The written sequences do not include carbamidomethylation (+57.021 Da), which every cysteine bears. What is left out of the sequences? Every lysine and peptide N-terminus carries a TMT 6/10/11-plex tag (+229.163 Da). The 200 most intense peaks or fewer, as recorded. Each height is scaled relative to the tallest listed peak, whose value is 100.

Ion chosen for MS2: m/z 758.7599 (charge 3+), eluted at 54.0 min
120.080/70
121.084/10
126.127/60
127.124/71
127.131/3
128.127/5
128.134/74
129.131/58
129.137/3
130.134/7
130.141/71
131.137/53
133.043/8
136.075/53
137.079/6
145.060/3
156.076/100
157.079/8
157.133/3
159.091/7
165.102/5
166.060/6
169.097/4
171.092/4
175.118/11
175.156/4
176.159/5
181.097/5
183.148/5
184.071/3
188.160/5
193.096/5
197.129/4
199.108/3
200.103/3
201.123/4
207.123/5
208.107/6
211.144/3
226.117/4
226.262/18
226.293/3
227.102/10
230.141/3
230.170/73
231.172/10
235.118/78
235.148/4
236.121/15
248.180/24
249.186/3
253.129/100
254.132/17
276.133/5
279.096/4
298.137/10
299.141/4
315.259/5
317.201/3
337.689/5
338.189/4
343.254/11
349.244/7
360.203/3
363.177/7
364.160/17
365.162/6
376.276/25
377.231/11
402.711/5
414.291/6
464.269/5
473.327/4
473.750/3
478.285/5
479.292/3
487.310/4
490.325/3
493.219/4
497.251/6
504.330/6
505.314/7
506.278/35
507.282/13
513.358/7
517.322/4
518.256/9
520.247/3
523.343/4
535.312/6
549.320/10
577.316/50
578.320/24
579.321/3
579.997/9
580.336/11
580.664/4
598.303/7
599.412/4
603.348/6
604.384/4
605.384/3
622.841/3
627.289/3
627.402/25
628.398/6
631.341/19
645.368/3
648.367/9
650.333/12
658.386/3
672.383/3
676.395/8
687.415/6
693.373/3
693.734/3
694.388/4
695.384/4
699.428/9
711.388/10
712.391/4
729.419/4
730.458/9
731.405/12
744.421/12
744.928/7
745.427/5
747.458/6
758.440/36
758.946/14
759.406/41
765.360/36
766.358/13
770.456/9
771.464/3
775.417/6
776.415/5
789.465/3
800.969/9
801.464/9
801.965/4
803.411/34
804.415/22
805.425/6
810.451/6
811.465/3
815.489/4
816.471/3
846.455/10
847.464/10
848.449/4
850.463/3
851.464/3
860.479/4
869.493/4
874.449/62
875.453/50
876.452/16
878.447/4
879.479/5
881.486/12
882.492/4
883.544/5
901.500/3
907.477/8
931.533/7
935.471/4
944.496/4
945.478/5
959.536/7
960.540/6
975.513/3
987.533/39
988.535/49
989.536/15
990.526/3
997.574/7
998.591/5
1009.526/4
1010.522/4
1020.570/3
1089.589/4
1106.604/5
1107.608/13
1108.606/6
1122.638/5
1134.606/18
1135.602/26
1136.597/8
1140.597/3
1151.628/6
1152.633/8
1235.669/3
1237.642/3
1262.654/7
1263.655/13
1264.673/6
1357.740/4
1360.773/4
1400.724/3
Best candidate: FISVACISHVAAIGDQK, strong
PTMs: only the fixed ones
Mass error: -1.3 ppm
Share of listed intensity explained: 28%
Bonds covered: 12 of 16
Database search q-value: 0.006
Species: Homo sapiens
Residues the ladder does not order: S3-A5, G14-D15
Assigned peaks: immonium F at 120.08, immonium F 13C at 121.08, reporter ion at 126.13, reporter ion at 127.12, reporter ion at 127.13, reporter ion at 128.13, reporter ion at 128.13, reporter ion at 129.13, reporter ion at 129.14, reporter ion at 130.13, reporter ion at 130.14, reporter ion at 131.14, immonium C(cam) at 133.04, cleaved tag at 230.17, cleaved tag 13C at 231.17, a1 at 349.24, y1 at 376.28, b1 at 377.23, y2-17 at 487.31, b2 at 490.33, y2 at 504.33, b9(2+) at 622.84, y4 at 676.40, b5 at 747.46, y5 at 789.47, b6 at 907.48, y7 at 931.53, b7 at 1020.57, b8-18 at 1089.59, b8 at 1107.61, b8 13C at 1108.61

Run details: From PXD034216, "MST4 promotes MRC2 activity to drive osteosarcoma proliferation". The sample under study is from Homo sapiens. Sample conditions: strain: SaOS-2; material: osteosarcoma cells; tmt mix: MST4 overexpression and empty vector control, three replicates each. The peptides result from digestion with trypsin. MS2 spectra: HCD, acquired on Orbitrap Fusion.